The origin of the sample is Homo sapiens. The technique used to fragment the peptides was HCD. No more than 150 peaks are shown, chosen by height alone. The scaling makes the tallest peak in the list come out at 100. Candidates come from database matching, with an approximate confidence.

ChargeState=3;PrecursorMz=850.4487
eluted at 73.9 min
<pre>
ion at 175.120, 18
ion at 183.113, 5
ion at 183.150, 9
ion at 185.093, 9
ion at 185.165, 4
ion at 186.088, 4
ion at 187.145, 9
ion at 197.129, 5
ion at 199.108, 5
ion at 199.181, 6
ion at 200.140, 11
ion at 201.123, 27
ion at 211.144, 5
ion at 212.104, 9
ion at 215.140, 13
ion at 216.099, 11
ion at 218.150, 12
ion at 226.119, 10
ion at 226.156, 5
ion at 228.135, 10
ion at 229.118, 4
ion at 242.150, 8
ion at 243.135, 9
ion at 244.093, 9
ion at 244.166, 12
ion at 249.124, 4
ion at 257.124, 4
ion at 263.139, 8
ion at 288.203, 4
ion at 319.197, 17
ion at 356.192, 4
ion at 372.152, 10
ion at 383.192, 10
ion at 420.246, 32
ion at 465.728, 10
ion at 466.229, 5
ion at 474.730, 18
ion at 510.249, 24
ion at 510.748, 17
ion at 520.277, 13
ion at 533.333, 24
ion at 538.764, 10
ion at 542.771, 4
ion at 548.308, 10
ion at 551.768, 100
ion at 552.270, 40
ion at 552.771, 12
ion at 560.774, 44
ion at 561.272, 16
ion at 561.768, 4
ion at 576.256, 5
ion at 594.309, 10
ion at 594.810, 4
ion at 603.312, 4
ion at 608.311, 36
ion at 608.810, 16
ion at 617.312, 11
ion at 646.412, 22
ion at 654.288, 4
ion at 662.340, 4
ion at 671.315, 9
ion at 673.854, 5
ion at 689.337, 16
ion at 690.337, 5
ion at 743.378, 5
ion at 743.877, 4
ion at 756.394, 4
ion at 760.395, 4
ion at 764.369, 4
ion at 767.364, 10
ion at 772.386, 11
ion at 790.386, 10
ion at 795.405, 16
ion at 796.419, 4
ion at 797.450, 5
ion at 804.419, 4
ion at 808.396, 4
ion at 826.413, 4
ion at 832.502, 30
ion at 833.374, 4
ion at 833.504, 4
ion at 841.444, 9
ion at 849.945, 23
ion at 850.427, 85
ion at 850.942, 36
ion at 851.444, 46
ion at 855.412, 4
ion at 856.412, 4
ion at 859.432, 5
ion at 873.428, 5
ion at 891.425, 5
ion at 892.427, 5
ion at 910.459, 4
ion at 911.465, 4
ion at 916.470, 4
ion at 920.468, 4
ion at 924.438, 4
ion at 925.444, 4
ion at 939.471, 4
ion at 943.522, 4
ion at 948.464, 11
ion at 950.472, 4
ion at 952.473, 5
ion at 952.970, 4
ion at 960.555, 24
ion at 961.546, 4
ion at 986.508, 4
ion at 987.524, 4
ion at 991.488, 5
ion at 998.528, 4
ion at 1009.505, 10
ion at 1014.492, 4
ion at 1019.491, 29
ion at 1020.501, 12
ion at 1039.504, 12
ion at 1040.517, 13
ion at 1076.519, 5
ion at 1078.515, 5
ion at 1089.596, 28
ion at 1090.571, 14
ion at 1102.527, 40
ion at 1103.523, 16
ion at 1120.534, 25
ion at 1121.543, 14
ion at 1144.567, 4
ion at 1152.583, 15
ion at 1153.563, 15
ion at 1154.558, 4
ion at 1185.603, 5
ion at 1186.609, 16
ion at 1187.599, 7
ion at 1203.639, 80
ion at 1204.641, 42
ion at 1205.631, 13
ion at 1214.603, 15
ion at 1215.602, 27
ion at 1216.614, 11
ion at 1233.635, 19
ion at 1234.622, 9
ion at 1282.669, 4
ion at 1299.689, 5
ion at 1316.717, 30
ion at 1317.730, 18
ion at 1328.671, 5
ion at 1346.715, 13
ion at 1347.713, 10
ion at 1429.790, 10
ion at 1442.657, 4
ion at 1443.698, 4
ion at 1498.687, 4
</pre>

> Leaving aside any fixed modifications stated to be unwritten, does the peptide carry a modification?
Yep: deamidation on N5.

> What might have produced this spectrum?
VSHHN(+0.98)LTTGATLINEQWLLTTAK - secure

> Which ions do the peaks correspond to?
218.150 y2
319.197 y3
420.246 y4
533.333 y5
646.412 y6
832.502 y7
960.555 y8
1089.596 y9
1203.639 y10
1316.717 y11
1429.790 y12
576.256 b5
689.337 b6
790.386 b7
891.425 b8
948.464 b9
474.730 b9²⁺
1019.491 b10
510.249 b10²⁺
1120.534 b11
560.774 b11²⁺
1233.635 b12
617.312 b12²⁺
1346.715 b13
673.854 b13²⁺
795.405 b15²⁺
859.432 b16²⁺
952.473 b17²⁺
200.140 y2-H2O
201.123 y2-NH3
943.522 y8-NH3
1186.609 y10-NH3
1299.689 y11-NH3
671.315 b6-H2O
772.386 b7-H2O
873.428 b8-H2O
465.728 b9-H2O²⁺
1102.527 b11-H2O
551.768 b11-H2O²⁺
1215.602 b12-H2O
608.311 b12-H2O²⁺
1328.671 b13-H2O
1443.698 b14-NH3
1205.631 a12
187.145 int LT-CO
197.129 int LT-H2O
215.140 int LT
216.099 int NE-CO
228.135 int IN
229.118 int N(+0.98)L
244.093 int NE
372.152 int NEQ
466.229 b9-H2O²⁺ 13C
510.748 b10²⁺ 13C
552.270 b11-H2O²⁺ 13C
552.771 b11-H2O²⁺ 13C2
561.272 b11²⁺ 13C
561.768 b11²⁺ 13C2
608.810 b12-H2O²⁺ 13C
690.337 b6 13C
833.504 y7 13C
892.427 b8 13C
952.970 b17²⁺ 13C
1020.501 b10 13C
1103.523 b11-H2O 13C
1121.543 b11 13C
1204.641 y10 13C
1216.614 b12-H2O 13C
1317.730 y11 13C
1347.713 b13 13C

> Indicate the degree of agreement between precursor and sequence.
The deviation from the calculated m/z of 850.4501 is -1.7 ppm.

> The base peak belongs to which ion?
m/z: 551.768 | Ion: b11-H2O²⁺ | Description: the first 11 residues (VSHHNLTTGAT), charge 2+ after loss of water